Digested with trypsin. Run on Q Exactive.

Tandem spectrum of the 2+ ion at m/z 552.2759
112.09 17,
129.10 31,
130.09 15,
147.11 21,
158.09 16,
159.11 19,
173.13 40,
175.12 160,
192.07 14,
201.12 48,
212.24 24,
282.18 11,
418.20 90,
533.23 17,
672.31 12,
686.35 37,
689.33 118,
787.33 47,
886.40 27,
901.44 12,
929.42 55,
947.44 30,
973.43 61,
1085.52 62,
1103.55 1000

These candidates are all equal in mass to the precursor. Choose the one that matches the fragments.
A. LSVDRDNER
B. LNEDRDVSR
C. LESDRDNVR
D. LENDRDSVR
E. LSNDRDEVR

(A)

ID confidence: very strong, 99%
Labelled peaks:
112.09 → immonium R-NH3
158.09 → y1-NH3
173.13 → a2
175.12 → y1
201.12 → b2
282.18 → b3-H2O
418.20 → y3
533.23 → y4
672.31 → y5-NH3
686.35 → b6
689.33 → y5
787.33 → y6-NH3
886.40 → y7-NH3
973.43 → y8-NH3
1103.55 → prec